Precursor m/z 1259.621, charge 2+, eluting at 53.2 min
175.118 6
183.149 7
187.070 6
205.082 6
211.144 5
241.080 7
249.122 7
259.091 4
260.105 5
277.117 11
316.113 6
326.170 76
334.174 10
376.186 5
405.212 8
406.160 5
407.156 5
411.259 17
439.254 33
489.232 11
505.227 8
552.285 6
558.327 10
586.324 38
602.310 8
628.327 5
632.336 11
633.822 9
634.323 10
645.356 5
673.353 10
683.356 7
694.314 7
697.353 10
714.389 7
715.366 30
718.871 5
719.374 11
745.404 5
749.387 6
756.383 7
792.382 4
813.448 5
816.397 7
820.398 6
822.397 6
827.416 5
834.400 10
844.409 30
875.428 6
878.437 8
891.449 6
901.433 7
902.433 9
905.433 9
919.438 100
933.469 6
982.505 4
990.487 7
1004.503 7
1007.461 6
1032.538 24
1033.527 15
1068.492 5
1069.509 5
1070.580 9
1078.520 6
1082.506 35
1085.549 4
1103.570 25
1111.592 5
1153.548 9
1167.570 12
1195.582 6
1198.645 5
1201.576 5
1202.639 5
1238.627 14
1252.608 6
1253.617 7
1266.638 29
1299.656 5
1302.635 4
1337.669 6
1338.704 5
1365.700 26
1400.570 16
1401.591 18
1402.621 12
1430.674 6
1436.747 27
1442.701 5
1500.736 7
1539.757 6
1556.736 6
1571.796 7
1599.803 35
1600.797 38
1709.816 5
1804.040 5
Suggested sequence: VVGEKDQYIAYVAYPLDLFEEG - 0.99
Modifications: none
Chemical formula: C118H172N24O37
Cleavages seen: 11 of 21
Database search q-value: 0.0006
Measured neutral mass: 2517.227 Da
Specificity: one end was not made by the enzyme
Residues whose order the peaks leave open: V1-D6, L16-E20, E21-G22
Annotation: {"205.082": "y2", "822.397": "y7", "1082.506": "y9", "1153.548": "y10", "1252.608": "y11", "628.327": "b6", "756.383": "b7", "919.438": "b8", "1032.538": "b9", "1103.570": "b10", "1266.638": "b11", "633.822": "b11(2+)", "1365.700": "b12", "683.356": "b12(2+)", "1436.747": "b13", "718.871": "b13(2+)", "1599.803": "b14", "187.070": "y2-18", "316.113": "y3-18", "1201.576": "y21-17(2+)", "901.433": "b8-18", "902.433": "b8-17", "1085.549": "b10-18", "326.170": "PLD internal", "334.174": "AYV internal", "376.186": "DLF internal", "405.212": "QYI internal", "406.160": "FEE internal", "407.156": "DQY internal", "439.254": "PLDL internal", "489.232": "YPLD internal", "505.227": "DLFE internal", "586.324": "PLDLF internal", "715.366": "PLDLFE internal", "634.323": "b11(2+) M+1", "1253.617": "y11 M+1", "1600.797": "b14 M+1"}

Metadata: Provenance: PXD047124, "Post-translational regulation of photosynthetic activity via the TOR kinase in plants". Source organism: Nicotiana benthamiana. Recorded for this sample: material: leaf; treatment: vehicle (DMSO). enzyme=trypsin. Acquisition: HCD on Q Exactive.